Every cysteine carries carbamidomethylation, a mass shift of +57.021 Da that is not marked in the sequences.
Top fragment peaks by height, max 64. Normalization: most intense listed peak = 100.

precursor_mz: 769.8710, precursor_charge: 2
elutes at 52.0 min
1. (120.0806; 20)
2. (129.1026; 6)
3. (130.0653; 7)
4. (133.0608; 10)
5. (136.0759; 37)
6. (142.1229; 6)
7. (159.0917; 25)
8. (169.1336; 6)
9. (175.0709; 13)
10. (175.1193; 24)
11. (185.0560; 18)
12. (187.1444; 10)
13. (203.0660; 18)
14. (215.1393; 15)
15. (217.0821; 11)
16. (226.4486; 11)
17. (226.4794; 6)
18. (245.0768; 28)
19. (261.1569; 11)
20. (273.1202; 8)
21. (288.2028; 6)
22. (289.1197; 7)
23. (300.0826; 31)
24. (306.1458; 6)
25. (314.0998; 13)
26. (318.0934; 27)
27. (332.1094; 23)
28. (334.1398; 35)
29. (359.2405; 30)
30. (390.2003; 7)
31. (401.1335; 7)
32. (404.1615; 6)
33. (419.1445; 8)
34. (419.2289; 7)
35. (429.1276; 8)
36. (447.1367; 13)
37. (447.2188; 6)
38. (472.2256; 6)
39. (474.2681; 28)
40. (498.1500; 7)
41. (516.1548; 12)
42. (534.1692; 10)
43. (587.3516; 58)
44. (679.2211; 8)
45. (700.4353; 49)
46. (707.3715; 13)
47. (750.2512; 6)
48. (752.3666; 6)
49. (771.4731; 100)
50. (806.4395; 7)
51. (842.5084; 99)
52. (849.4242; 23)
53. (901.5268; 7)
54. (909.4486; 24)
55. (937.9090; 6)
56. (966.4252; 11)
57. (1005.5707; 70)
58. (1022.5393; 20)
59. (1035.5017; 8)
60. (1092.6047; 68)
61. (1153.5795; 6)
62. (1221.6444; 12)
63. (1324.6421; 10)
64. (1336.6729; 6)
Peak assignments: 175.1193 y1+; 288.2028 y2+; 359.2405 y3+; 474.2681 y4+; 587.3516 y5+; 700.4353 y6+; 771.4731 y7+; 842.5084 y8+; 1005.5707 y9+; 1092.6047 y10+; 1221.6444 y11+; 1336.6729 y12+; 203.0660 b2+; 318.0934 b3+; 447.1367 b4+; 534.1692 b5+; 185.0560 b2-H2O+; 300.0826 b3-H2O+; 429.1276 b4-H2O+; 516.1548 b5-H2O+; 679.2211 b6-H2O+; 750.2512 b7-H2O+; 175.0709 a2+; 419.1445 a4+; 217.0821 int ES; 245.0768 int DE; 306.1458 int YAA; 314.0998 int SDE-H2O; 332.1094 int SDE; 419.2289 int YAAI; 136.0759 Imm-Y
Peptide call: DSDESYAAILDALR
Chance of being right: 0.99
Theoretical neutral mass: 1537.7260 Da | Mass error: +0.9 ppm | Backbone bonds with an ion: 12 of 13 | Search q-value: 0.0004 | Observed mass: 1537.727 Da | Residues whose order the peaks leave open: D1-S2

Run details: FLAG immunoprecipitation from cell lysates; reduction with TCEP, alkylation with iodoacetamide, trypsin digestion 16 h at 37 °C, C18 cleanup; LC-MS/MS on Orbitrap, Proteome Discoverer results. Digestion protease: trypsin. MS2 spectra: HCD, acquired on orbitrap.